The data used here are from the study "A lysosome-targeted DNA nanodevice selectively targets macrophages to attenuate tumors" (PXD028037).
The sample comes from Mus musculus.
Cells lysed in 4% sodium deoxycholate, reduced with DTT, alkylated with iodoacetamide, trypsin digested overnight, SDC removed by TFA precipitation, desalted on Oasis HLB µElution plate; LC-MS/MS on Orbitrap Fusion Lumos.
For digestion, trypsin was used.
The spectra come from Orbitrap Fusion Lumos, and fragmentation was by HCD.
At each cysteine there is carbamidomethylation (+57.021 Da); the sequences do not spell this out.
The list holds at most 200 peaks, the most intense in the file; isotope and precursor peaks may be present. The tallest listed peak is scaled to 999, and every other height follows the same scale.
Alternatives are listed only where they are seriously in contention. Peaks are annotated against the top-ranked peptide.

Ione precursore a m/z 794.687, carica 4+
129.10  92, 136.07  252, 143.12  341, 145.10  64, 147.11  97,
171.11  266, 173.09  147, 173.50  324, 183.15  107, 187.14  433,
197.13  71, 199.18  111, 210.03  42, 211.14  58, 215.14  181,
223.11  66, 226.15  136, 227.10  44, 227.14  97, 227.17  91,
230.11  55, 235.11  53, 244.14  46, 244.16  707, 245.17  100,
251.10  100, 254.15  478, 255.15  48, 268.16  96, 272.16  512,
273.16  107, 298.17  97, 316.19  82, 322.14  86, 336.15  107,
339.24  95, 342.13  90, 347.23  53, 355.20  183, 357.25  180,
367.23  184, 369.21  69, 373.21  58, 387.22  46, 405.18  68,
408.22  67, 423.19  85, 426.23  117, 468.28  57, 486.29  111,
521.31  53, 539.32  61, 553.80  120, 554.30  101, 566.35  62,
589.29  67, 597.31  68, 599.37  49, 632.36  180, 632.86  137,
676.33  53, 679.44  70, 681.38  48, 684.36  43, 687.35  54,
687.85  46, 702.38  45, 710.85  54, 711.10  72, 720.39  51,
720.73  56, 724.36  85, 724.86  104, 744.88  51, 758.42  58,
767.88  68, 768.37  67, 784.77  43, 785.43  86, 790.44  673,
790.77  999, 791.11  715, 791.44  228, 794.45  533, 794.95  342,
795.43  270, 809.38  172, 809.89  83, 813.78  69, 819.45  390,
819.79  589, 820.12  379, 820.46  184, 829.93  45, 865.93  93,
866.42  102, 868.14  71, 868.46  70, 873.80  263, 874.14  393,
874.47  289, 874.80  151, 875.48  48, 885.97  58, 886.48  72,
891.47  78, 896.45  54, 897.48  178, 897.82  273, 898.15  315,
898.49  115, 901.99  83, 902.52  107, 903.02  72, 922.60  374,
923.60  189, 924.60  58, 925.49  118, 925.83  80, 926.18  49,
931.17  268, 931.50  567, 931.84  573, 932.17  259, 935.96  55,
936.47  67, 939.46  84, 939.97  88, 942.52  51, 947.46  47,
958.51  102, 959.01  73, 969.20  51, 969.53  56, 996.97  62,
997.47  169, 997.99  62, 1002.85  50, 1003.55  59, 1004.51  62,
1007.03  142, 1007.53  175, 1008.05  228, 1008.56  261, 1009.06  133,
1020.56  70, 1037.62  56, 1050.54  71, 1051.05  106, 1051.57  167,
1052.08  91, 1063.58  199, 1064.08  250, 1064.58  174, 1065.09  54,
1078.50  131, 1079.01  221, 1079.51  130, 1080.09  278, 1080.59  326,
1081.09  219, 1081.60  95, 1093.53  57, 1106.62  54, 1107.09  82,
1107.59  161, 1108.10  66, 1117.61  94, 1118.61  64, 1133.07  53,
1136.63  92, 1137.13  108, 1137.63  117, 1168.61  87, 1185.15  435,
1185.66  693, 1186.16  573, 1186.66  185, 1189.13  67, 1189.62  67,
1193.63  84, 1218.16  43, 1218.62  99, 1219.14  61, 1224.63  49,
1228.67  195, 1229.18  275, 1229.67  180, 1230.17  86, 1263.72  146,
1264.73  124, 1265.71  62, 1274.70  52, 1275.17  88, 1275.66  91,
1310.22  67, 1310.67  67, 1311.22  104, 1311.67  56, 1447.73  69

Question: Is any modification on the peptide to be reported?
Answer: Negative.

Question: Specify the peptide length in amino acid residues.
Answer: Length: 30 residues.

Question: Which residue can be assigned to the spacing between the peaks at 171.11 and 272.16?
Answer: Observed difference: 101.05. Matching residue: threonine (T). Residue mass: 101.05.

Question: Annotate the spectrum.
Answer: y1 +K 147.11; y2 +P 244.16; y3 +I 357.25; y5 +LE 599.37; y8 +PLL 922.60; y9 +D 1037.62; y11 +PE 1263.72; y11^2 632.36; y18^2 1008.05; y19^2 +S 1051.57; y20^2 +G 1080.09; y21^2 +L 1136.63; y22^2 +P 1185.15; y22^3 790.44; y23^2 +S 1228.67; y23^3 819.45; y24^2 +Y 1310.22; y24^3 873.80; y26^3 +TA 931.17; b2 +GI 171.11; b3 +T 272.16; b5 +IT 486.29; b7 +AY 720.39; b26^3 897.48; y1-18 129.10; y2-18 226.15; y2-17 227.14; y3-18 339.24; b3-18 254.15; b4-18 367.23; b5-18 468.28; b6-18 539.32; b7-18 702.38; b9-18 886.48; a2 143.12; int(TA-28) 145.10; int(TA) 173.09; int(PL-28) 183.15; int(IT-28) 187.14; int(IT-18) 197.13; int(LL-28) 199.18; int(PL) 211.14; int(IT) 215.14; int(YS-28) 223.11; int(PE) 227.10; int(LL) 227.17; int(AY) 235.11; int(YS) 251.10; int(PLG) 268.16; int(SPL) 298.17; int(TIT) 316.19; int(AYS) 322.14; int(TAY) 336.15; int(PED) 342.13; int(KPE) 355.20; int(TITA) 387.22; int(TAYS) 423.19; int(AKPE) 426.23; int(PLLLE) 566.35; int(PLLLEI) 679.44; imm. Y 136.07; y2 M+1 245.17; b3-18 M+1 255.15; b3 M+1 273.16; y11^2 M+1 632.86; y22^3 M+1 790.77; y22^3 M+2 791.11; y22^3 M+3 791.44; y23^3 M+1 819.79; y23^3 M+2 820.12; y23^3 M+3 820.46; y24^3 M+1 874.14; y24^3 M+2 874.47; y24^3 M+3 874.80; b26^3 M+1 897.82; b26^3 M+2 898.15; b26^3 M+3 898.49; y8 M+1 923.60; y8 M+2 924.60; y26^3 M+1 931.50; y26^3 M+2 931.84; y26^3 M+3 932.17; y18^2 M+1 1008.56; y18^2 M+2 1009.06; y19^2 M+1 1052.08; y20^2 M+1 1080.59; y20^2 M+2 1081.09; y20^2 M+3 1081.60; y21^2 M+1 1137.13; y21^2 M+2 1137.63; y22^2 M+1 1185.66; y22^2 M+2 1186.16; y22^2 M+3 1186.66; y23^2 M+1 1229.18; y23^2 M+2 1229.67; y23^2 M+3 1230.17; y11 M+1 1264.73

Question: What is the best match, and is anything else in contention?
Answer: GITITAYSPLGSPDRPSAKPEDPLLLEIPK
ID confidence: 0.99

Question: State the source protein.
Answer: aldose reductase (Akr1b10, Q8BIV6), residues 204 to 233.